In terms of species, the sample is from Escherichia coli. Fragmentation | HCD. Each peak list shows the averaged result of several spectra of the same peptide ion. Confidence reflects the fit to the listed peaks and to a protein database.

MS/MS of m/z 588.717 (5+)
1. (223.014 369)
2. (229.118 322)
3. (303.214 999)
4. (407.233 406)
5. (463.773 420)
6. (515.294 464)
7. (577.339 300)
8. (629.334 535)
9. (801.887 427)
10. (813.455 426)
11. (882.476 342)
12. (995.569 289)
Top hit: VENFRKPMLWDADALNLLAINPDKR
Probability correct: 0.90
Mods: none
Molecular formula: C132H211N37O37S
Calculated mass: 2938.5487 Da
Protein match: Bifunctional NAD(P)H-hydrate repair enzyme Nnr (nnr, P31806)
Order not fixed by the main ion series: V1-E2, N3-D13, A14-L15, N16-L17, A19-I20, P22-D23, K24-R25
Ion assignments: 229.118 [b2]; 303.214 [y2]; 407.233 [y7^2]; 463.773 [y8^2]; 515.294 [y4]; 577.339 [y10^2]; 629.334 [y5]; 801.887 [b13^2]; 813.455 [y7]